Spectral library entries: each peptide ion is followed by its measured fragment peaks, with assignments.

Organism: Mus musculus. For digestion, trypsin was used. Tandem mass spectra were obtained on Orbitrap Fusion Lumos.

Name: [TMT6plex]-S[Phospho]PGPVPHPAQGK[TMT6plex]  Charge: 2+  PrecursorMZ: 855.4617
110.071 4 imm(H)
173.149 12
175.119 4
175.156 7
176.159 13
178.327 7
230.170 30 intact tag
235.119 5 int. PH
248.181 7
299.192 16
317.202 5
351.202 3 int. PGPV
376.276 8 y1
397.168 14 b1
433.297 5 y2
482.282 5 y7++
561.355 5 y3
585.314 4 int. PGPVPH
621.392 6
648.374 3
649.386 8 b5-H3PO4
657.379 15 y11++
667.397 5
711.434 3
718.896 16
720.400 11
729.445 51 y5
747.364 7 b5
792.474 7
806.472 100 precursor-H3PO4++
815.477 37
883.497 7 b7-H3PO4
901.509 5
945.544 3
963.556 34 y7
1159.677 4 y9
1216.696 3 y10
1313.750 14 y11
1436.779 6
1439.791 7
Match confidence: 99%

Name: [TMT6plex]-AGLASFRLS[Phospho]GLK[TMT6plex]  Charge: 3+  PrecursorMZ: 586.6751
120.081 2 imm(F)
230.170 7 intact tag
301.207 1 b1
376.276 4 y1
434.285 1
466.780 7 b7++
471.313 2 b3
489.360 1 y2
509.324 1
538.680 1
542.350 3 b4
544.012 1
544.684 1
546.382 5 y3
548.012 5
553.682 2
554.016 100 precursor-H3PO4+++
557.832 7 b9-H3PO4++
560.019 24
580.671 1 precursor-H2O+++
611.371 1 b5-H2O
615.403 4 y4-H3PO4
628.888 1
629.383 4 b5
643.396 2
651.891 2
680.419 2 y11-H3PO4++
715.938 3
728.487 4 y5-H3PO4
742.947 1
743.446 2
751.456 7
751.957 15
753.461 12
760.462 2
760.963 3
762.466 2
776.451 1 b6
867.561 1
915.525 2 b7-NH3
Match confidence: 99%

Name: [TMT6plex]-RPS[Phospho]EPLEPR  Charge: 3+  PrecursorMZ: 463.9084
175.119 18 y1
193.639 6 b1++
242.166 6 b2++
255.145 15 y2-NH3
272.172 100 y2
276.676 26 b3-H3PO4++
285.184 8
306.179 6 y5++
318.687 7
327.200 30
336.206 5
340.187 5 int. EPL
341.198 33 b4-H3PO4++
343.016 9
344.250 4
359.029 10
361.026 38
369.245 10
389.724 11 b5-H3PO4++
401.214 4 y3
401.235 21
425.245 5
431.087 10
431.249 67 precursor-H3PO4+++
432.269 18
437.253 26
446.266 14 b6-H3PO4++
481.257 5
496.790 24
505.795 5
510.787 51 b7-H3PO4++
514.298 9 y4
519.793 18
535.319 8
559.776 5 b7++
569.361 5
597.356 21
611.351 38 y5
664.361 12
710.440 8
Match confidence: 99%

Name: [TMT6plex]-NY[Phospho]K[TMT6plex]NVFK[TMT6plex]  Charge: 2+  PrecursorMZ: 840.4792
157.132 2
176.159 4
178.323 6
230.170 26 intact tag
344.213 4 b1
376.275 12 y1
523.344 11 y2
587.242 2 b2
622.412 4 y3
725.896 4
736.455 5 y4
752.901 3
761.414 7
761.914 9
777.492 8
791.489 48 precursor-H3PO4++
800.494 100
831.472 8 precursor-H2O++
831.965 11 precursor-NH3++
944.499 2 b3
978.577 2
1058.542 8 b4
1077.645 2
1129.615 4 a5
1157.611 6 b5
1224.713 3
1304.678 5 b6
1322.690 3
1423.844 3
1424.840 5
1441.853 5
1442.853 6
1445.862 3
1450.782 4
1453.839 2
1454.841 3
1504.796 3
1521.820 11
1522.818 12
1525.827 7
Match confidence: 99%